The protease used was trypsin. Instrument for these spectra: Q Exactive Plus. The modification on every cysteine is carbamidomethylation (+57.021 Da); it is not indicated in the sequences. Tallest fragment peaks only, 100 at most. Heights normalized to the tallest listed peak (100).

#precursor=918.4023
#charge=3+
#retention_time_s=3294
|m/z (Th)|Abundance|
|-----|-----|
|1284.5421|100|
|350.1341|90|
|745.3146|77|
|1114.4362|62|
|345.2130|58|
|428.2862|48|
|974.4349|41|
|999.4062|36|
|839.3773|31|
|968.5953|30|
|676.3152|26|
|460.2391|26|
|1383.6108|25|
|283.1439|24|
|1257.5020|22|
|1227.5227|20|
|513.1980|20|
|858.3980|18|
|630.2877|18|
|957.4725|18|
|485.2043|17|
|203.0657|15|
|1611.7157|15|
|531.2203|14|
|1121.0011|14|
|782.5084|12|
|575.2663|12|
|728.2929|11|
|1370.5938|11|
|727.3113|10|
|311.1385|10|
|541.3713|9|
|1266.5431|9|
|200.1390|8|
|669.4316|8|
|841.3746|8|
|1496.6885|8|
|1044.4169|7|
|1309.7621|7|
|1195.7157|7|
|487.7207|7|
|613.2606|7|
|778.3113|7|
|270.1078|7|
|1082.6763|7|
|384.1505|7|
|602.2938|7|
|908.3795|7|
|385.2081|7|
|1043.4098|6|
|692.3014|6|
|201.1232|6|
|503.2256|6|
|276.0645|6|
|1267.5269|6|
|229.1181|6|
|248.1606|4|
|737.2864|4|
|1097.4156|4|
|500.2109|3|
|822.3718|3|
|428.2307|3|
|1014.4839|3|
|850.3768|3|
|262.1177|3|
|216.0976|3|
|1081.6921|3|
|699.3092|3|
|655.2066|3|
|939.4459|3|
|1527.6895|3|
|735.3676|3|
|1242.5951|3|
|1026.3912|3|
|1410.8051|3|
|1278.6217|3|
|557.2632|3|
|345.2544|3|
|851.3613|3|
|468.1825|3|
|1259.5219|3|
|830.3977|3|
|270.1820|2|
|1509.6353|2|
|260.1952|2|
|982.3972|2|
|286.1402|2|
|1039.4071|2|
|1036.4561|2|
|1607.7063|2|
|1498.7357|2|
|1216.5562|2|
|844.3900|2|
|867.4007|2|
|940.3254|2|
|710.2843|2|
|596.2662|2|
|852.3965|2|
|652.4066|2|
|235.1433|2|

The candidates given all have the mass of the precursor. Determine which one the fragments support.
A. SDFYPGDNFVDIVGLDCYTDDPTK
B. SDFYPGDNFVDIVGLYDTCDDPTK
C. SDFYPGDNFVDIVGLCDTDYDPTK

Select A (SDFYPGDNFVDIVGLDCYTDDPTK). Matching the b and y ions to the spectrum gives 22 for A, 18 for B and 18 for C.

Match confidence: firm, 99%
Peaks accounted for: {"internal-DI-CO": 201.12, "b2": 203.07, "internal-DI": 229.12, "y2": 248.16, "internal-NF": 262.12, "internal-PGD": 270.11, "internal-IVG": 270.18, "internal-DC": 276.06, "internal-FY-CO": 283.14, "internal-GLD": 286.14, "internal-FY": 311.14, "y3": 345.21, "b3": 350.13, "internal-PGDN": 384.15, "internal-DIVG": 385.21, "y4": 460.24, "a4": 485.20, "y8++": 500.21, "b4": 513.20, "internal-PGDNF": 531.22, "y5": 575.27, "internal-PGDNFV": 630.29, "y6": 676.32, "y12++": 692.30, "y7": 839.38, "y8": 999.41, "b9-NH3": 1026.39, "b9": 1043.41, "b9 M+1": 1044.42, "y9-NH3": 1097.42, "y9": 1114.44, "y20++": 1121.00, "y10": 1227.52, "b11": 1257.50, "y11-H2O": 1266.54, "y11-NH3": 1267.53, "y11": 1284.54, "b12": 1370.59, "y12": 1383.61, "y13": 1496.69, "y14": 1611.72}